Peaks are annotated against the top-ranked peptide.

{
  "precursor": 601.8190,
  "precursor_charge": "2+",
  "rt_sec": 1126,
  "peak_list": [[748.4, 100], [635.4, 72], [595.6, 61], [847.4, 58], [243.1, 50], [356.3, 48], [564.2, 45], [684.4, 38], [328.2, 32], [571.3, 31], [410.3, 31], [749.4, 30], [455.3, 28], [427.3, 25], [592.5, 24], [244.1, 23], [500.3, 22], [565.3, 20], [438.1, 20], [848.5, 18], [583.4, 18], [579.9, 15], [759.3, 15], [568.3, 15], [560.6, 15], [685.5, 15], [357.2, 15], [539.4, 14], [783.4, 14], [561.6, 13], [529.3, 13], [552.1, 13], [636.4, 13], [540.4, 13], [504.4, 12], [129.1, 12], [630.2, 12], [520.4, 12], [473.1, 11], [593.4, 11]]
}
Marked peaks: 564.2: y6, 635.4: y7, 748.4: y8, 847.4: y9, 129.1: b2, 243.1: b3, 356.3: b4, 455.3: b5, 568.3: b6, 328.2: a4, 427.3: a5, 357.2: b4 isotope, 565.3: y6 isotope, 636.4: y7 isotope, 749.4: y8 isotope, 848.5: y9 isotope
Match: GANLVIAGGM(+15.99)GAR
P(correct): 0.99
Elemental formula: C49H87N17O16S
Theoretical neutral mass: 1201.6237 Da
Matched intensity: 56%
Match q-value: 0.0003
Observed mass: 1201.623 Da

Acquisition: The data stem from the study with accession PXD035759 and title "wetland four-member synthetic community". Conditions of this sample: organism: Ruminiclostridium cellulolyticum + Desulfovibrio vulgaris + Methanospirillum hungatei + Methanosaeta concilii; strain: H10 + Hildenborough + JF-1 + GP6; material: cells (quad-culture cell pellet); medium: modified VM medium with 10 g/L cellulose. Peptides were produced with trypsin as the protease. Mass spectrometer: LTQ Orbitrap Elite. Fragmentation method: HCD. Expect fragment mass errors of up to 0.5 m/z.